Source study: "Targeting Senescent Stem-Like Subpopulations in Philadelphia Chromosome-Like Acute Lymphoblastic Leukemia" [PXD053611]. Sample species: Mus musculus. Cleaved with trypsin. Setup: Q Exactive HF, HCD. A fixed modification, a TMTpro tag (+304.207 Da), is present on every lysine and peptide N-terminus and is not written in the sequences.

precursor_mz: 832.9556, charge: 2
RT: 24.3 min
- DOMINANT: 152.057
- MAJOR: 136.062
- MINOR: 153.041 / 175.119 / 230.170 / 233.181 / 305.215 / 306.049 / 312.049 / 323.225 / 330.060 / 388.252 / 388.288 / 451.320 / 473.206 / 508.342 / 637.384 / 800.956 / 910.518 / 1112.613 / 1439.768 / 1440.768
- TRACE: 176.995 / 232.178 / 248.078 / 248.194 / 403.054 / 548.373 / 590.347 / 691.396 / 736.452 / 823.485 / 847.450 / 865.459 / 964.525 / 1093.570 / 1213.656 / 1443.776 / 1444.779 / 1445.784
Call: M[Oxidation]TTTSSVEGK
Probability: 90%
Mods: oxidation on M1; Chemical formula: C57[13C]14H123N13[15N]4O25S; Error: +1.1 ppm; Matched intensity: 26%; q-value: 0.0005; Species: Mus musculus; Neutral mass: 1663.897 Da
Annotated peaks:
305.215: whole tag
451.320: y1+
508.342: y2+
590.347: b3-CH4SO+
637.384: y3+
691.396: b4-CH4SO+
736.452: y4+
800.956: precursor-CH4SO++
823.485: y5+
865.459: b6-CH4SO+
910.518: y6+
964.525: b7-CH4SO+
1093.570: b8-CH4SO+
1112.613: y8+
1213.656: y9+